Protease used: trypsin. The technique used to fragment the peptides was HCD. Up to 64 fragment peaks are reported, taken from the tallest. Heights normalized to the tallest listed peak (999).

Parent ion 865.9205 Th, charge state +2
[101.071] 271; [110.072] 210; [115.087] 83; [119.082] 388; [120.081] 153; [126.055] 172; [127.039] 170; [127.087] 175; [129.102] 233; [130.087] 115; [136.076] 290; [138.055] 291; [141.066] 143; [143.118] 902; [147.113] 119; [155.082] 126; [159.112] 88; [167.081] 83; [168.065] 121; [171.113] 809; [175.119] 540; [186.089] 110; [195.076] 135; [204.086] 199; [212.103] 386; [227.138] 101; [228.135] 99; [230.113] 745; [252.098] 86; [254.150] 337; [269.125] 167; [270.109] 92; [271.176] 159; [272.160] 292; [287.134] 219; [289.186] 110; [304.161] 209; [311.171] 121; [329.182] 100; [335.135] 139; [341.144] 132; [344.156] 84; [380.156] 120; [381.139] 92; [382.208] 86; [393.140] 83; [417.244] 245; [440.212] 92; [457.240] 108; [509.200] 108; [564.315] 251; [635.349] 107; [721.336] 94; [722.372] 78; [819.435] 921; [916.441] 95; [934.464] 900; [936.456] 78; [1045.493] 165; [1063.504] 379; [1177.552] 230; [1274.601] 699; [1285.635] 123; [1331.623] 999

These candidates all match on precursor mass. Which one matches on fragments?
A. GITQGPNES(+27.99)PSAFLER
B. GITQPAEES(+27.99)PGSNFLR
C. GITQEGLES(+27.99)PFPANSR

A
Matches among the b and y ions: 14 for A, 4 for B and 4 for C.

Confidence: fairly high
Ions assigned:
| m/z | ion |
|---|---|
| 101.071 | immonium Q |
| 120.081 | immonium F |
| 127.087 | int. GP-CO |
| 143.118 | a2 |
| 155.082 | int. GP |
| 171.113 | b2 |
| 175.119 | y1 |
| 186.089 | int. QG |
| 212.103 | int. PN |
| 230.113 | int. TQ |
| 254.150 | b3-H2O |
| 269.125 | int. GPN |
| 272.160 | b3 |
| 287.134 | y2-NH3 |
| 304.161 | y2 |
| 341.144 | int. PNE |
| 382.208 | b4-H2O |
| 417.244 | y3 |
| 440.212 | b5-NH3 |
| 457.240 | b5 |
| 564.315 | y4 |
| 635.349 | y5 |
| 721.336 | y13-H2O++ |
| 819.435 | y7 |
| 934.464 | y8 |
| 1045.493 | y9-H2O |
| 1063.504 | y9 |
| 1177.552 | y10 |
| 1274.601 | y11 |
| 1331.623 | y12 |